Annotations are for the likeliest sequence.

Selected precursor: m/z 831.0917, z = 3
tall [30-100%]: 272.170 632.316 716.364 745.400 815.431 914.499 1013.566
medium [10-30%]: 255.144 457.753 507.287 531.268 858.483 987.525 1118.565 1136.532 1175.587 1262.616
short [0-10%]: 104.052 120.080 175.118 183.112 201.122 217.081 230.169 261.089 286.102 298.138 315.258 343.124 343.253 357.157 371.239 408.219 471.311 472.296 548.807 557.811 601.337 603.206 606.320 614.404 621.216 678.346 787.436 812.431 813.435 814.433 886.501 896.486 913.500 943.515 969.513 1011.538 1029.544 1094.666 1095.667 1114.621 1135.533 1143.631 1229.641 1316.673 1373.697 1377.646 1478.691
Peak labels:
m/z 175.118: y1
m/z 272.170: y2
m/z 371.239: y3
m/z 531.268: y4
m/z 632.316: y5
m/z 745.400: y6
m/z 858.483: y7
m/z 987.525: y8
m/z 1118.565: y9
m/z 1175.587: y10
m/z 1262.616: y11
m/z 1377.646: y12
m/z 1478.691: y13
m/z 343.253: b1
m/z 472.296: b2
m/z 601.337: b3
m/z 716.364: b4
m/z 815.431: b5
m/z 914.499: b6
m/z 1013.566: b7
m/z 1114.621: b8
m/z 1229.641: b9
m/z 1316.673: b10
m/z 1373.697: b11
m/z 255.144: y2-NH3
m/z 969.513: y8-H2O
m/z 896.486: b6-H2O
m/z 315.258: a1
m/z 787.436: a5
m/z 886.501: a6
m/z 183.112: int(VT-H2O)
m/z 201.122: int(VT)
m/z 217.081: int(TD)
m/z 261.089: int(ME)
m/z 357.157: int(C[Carbamidomethyl]VP)
m/z 104.052: imm. M
m/z 230.169: intact tag
Proposed peptide: [TMT6plex]-IEEDVVVTDSGMELLTC[Carbamidomethyl]VPR, almost certain
Theoretical neutral mass: 2490.2549 Da; Mass error: -0.6 ppm; Intensity explained: 83%; Protein match: Xaa-Pro dipeptidase (PEPD, A0ABI7X4S9); Position in protein: 503-522

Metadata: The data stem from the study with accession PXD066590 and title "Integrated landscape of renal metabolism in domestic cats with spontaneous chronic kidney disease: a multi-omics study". The biological source of the sample is Felis catus. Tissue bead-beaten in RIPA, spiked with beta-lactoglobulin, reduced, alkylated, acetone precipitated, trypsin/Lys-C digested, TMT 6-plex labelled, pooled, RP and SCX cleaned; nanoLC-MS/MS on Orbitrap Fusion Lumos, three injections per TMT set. Conditions of this sample: material: kidney cortex. The enzyme used for digestion was trypsin. Measurements were performed with Orbitrap Fusion Lumos as the instrument.